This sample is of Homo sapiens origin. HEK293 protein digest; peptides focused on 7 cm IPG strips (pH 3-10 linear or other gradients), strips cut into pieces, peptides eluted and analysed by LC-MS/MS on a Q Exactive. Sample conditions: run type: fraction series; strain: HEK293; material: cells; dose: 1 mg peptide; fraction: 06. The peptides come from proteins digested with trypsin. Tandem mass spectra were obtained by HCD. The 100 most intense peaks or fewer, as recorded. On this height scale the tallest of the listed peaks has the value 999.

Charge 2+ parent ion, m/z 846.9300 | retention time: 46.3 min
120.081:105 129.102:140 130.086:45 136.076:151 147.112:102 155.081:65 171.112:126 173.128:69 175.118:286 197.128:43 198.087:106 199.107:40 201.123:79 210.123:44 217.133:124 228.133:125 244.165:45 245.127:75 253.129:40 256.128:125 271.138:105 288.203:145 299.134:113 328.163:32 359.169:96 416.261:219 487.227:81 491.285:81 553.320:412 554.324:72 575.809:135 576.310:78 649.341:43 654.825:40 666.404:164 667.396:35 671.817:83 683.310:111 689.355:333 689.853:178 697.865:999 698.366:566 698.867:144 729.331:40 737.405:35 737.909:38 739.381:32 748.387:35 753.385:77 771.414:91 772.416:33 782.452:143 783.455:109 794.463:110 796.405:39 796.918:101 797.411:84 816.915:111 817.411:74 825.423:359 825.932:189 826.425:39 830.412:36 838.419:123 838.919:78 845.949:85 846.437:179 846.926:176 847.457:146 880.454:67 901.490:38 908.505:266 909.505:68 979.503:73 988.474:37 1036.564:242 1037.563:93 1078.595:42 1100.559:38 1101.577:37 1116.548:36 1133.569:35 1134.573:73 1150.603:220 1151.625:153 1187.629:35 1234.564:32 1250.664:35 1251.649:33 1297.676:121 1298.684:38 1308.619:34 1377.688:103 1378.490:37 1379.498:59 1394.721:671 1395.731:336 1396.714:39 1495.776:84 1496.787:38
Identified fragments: y11++ = 697.865, y11 = 1394.721, y11++ M+1 = 698.366, y4 = 553.320, y11 M+1 = 1395.731, y11-NH3++ = 689.355, y1 = 175.118, y7 = 908.505, y8 = 1036.564, y9 = 1150.603, y3 = 416.261, y11-NH3++ M+1 = 689.853, prec++ = 846.926, y5 = 666.404, y2 = 288.203, y11++ M+2 = 698.867, y9++ = 575.809, int(PT-CO) = 171.112, int(PF-CO) = 217.133, prec-NH3++ = 838.419, y10 = 1297.676, b3 = 299.134, y6 = 794.463, b2 = 198.087, imm(F) = 120.081, a3 = 271.138, y13++ = 796.918, int(PFN) = 359.169, y8 M+1 = 1037.563, y12 = 1495.776, int(PFNQ) = 487.227, y9++ M+1 = 576.310, prec-NH3++ M+1 = 838.919, int(PF) = 245.127, y4 M+1 = 554.324, y7 M+1 = 909.505, y10++ = 649.341, int(PFNQNQ) = 729.331, int(PT) = 199.107, y10 M+1 = 1298.684, y12 M+1 = 1496.787, y12++ = 748.387, y12-H2O++ = 739.381
Peptide: [+43.0058]-GPTPFNQNQLHQLR [0.99]
Modified residues: carbamylation on the N-terminus | Elemental formula: C73H113N25O22 | Mass error: -2.2 ppm | Matched intensity: 64% | Protein match: SWI/SNF-related matrix-associated actin-dependent regulator of chromatin subfamily A member 4 (SMARCA4, P51532) | Position in protein: 168-181 | Neutral mass: 1691.845 Da | Order taken from the database: none